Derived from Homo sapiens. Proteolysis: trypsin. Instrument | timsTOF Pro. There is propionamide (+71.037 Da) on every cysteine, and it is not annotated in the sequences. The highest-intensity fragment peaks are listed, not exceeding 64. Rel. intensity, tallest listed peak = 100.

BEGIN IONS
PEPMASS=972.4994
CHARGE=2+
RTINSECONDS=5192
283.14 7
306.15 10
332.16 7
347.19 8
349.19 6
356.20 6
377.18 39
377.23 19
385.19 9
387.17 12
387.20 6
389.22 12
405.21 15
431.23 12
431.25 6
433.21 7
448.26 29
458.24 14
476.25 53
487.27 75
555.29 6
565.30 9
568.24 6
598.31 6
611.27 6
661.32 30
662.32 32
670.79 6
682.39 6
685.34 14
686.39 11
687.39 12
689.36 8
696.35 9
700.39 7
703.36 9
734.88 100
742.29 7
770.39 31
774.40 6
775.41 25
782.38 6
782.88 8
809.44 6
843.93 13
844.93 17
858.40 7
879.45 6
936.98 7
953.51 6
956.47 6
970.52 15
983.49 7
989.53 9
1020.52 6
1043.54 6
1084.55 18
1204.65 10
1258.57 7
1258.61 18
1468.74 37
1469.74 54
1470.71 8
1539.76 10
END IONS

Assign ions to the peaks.
internal SAF (306.15); internal SAFA (377.18); internal PIC (385.19); b(4)-H2O (387.20); b(4) (405.21); a(5) (448.26); b(5)-H2O (458.24); b(5) (476.25); y(4) (487.27); b(6)-H2O (555.29); y(5) (661.32); b(7) (686.39); y(12)^2 (734.88); y(13)^2 (770.39); y(6) (774.40); y(14)^2 (843.93); y(15)^2 (879.45); y(8)-NH3 (953.51); b(9)-H2O (956.47); y(8) (970.52); y(9) (1084.55); y(10) (1258.61); y(12) (1468.74); y(12) M+1 (1469.74); y(13) (1539.76)

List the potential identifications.
VSAFAPICNPVLCPWGK - 0.99